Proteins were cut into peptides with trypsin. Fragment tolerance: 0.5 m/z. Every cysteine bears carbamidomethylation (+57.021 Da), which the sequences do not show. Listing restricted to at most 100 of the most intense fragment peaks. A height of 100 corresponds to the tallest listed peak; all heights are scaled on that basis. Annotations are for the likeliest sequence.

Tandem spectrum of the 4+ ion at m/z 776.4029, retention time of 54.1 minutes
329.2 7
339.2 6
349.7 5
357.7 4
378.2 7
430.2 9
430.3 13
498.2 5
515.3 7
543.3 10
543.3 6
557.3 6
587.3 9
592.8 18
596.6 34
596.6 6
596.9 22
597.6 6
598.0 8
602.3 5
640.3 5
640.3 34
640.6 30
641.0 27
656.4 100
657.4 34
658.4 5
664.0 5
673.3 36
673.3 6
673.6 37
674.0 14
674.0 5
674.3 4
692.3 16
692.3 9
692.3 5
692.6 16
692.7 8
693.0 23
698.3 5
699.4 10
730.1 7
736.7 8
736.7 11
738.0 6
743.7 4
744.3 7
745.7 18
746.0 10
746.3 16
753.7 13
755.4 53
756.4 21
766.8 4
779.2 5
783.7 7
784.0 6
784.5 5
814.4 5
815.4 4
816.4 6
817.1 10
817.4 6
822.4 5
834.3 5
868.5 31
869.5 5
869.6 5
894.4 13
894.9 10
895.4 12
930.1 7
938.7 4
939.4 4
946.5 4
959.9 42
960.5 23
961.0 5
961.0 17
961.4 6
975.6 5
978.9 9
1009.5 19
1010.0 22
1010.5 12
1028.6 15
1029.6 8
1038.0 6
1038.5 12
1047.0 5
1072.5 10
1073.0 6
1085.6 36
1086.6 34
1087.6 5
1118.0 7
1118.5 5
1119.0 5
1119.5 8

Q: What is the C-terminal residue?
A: Lysine, i.e. K.

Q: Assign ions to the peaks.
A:
* 430.3 = y4
* 656.4 = y6
* 755.4 = y7
* 868.5 = y8
* 1028.6 = y9
* 1085.6 = y10
* 587.3 = b5
* 894.4 = b15++
* 596.6 = b15+++
* 959.9 = b16++
* 640.6 = b16+++
* 1010.0 = b17++
* 673.6 = b17+++
* 746.0 = b19+++
* 543.3 = y10++ or b14+++
* 692.6 = b18+++ or y18+++
* 1038.5 = y18++ or b18++
* 657.4 = y6 13C
* 756.4 = y7 13C
* 869.5 = y8 13C
* 1029.6 = y9 13C

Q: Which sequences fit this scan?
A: MRVAEVFHGRLAM(ox)LCMVGCIVPELLGK - 0.90 or M(ox)RVAEVFHGRLAMLCMVGCIVPELLGK - 0.10
The peaks do not settle the modification site.